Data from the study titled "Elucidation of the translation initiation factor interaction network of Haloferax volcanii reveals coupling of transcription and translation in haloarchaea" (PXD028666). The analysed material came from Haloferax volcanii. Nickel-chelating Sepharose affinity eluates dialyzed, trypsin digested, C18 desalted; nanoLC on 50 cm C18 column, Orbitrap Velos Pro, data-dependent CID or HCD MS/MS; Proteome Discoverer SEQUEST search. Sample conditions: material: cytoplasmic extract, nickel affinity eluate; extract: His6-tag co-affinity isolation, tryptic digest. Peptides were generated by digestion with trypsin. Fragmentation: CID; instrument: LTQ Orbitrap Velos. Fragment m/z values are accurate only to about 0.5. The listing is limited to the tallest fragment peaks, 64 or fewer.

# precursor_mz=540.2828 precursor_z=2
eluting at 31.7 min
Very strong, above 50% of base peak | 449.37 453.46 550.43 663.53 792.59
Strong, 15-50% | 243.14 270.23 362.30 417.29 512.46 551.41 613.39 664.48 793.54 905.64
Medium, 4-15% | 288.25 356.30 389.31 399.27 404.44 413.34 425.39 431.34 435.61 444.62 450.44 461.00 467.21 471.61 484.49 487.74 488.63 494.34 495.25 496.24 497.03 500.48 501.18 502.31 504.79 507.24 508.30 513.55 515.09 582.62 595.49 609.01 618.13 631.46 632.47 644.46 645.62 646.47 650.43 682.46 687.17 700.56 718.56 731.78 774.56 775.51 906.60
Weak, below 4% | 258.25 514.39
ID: SSIELTSSQK (0.99)
Modifications: none
Precursor error: +0.4 ppm
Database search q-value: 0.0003
Marked peaks: y2-NH3 258.25, b3-H2O 270.23, b3 288.25, y3 362.30, a4 389.31, b4-H2O 399.27, b4 417.29, y4-H2O 431.34, y4 449.37, y4 M+1 450.44, y8++ 453.46, b5-H2O 512.46, y5 550.43, y5 M+1 551.41, b6-H2O 613.39, b6 631.46, b6 M+1 632.47, y6 663.53, y6 M+1 664.48, b7-H2O 700.56, b7 718.56, y7-H2O 774.56, y7 792.59, y7 M+1 793.54, y8 905.64, y8 M+1 906.60